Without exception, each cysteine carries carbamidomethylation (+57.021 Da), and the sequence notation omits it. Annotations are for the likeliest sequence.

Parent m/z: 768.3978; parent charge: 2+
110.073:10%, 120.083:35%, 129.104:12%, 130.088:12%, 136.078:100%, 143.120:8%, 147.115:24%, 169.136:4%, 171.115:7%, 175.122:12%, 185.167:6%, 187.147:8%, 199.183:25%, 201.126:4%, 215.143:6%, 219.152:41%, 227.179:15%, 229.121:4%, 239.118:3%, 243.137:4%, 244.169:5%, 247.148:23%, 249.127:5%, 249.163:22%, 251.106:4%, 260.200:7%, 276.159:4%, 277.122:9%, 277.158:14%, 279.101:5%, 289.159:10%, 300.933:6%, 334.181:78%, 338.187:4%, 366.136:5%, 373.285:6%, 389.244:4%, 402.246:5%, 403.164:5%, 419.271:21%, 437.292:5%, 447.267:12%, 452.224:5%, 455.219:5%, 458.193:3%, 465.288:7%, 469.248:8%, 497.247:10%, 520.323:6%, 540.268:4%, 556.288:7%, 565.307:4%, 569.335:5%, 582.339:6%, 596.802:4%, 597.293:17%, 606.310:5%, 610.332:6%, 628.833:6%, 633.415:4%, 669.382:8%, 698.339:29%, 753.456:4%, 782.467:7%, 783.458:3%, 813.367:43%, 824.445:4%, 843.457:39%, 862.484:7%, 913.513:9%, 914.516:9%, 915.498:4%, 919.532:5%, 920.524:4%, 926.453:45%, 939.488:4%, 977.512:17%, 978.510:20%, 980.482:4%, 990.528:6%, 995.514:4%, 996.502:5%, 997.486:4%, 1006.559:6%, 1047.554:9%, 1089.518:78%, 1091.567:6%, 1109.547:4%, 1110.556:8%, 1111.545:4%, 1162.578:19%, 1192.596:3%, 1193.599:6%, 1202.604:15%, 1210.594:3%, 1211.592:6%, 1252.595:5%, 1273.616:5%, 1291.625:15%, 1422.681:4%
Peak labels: 175.122 y1, 338.187 y2, 540.268 y4, 597.293 y5, 698.339 y6, 813.367 y7, 926.453 y8, 1089.518 y9, 1202.604 y10, 1422.681 y12, 171.115 b2, 334.181 b3, 447.267 b4, 610.332 b5, 939.488 b8, 455.219 y8-NH3++, 978.510 b9-H2O, 143.120 a2, 419.271 a4, 582.339 a5, 201.126 int LD-CO, 229.121 int LD, 249.163 int YI-CO, 277.158 int YI, 497.247 int GYIY, 136.078 imm(Y)
Best match: LGYIYLDTGAMYR (strong)
PTMs: none
Elemental formula: C71H106N16O20S
Theoretical neutral mass: 1534.7490 Da
Precursor error: +20.9 ppm
Matched intensity: 48%
Bonds covered: 11 of 12
Protein match: Cytidylate kinase (cmk, A0A1D2LVR7)
Taxon: Brochothrix thermosphacta
Neutral mass: 1534.781 Da

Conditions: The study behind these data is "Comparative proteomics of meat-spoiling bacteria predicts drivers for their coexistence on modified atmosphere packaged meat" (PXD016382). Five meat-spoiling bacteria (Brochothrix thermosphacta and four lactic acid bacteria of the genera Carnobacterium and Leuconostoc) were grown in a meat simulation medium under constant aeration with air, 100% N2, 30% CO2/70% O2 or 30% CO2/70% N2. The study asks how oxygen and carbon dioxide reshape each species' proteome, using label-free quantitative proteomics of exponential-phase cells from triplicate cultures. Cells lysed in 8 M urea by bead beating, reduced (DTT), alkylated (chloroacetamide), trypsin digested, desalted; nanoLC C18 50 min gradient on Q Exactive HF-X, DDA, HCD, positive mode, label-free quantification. Experimental condition: material: bacterial cells; medium: meat simulation medium; time: exponential growth phase. Proteolysis: trypsin. Fragmentation was carried out by HCD, with Q Exactive HF-X as the instrument.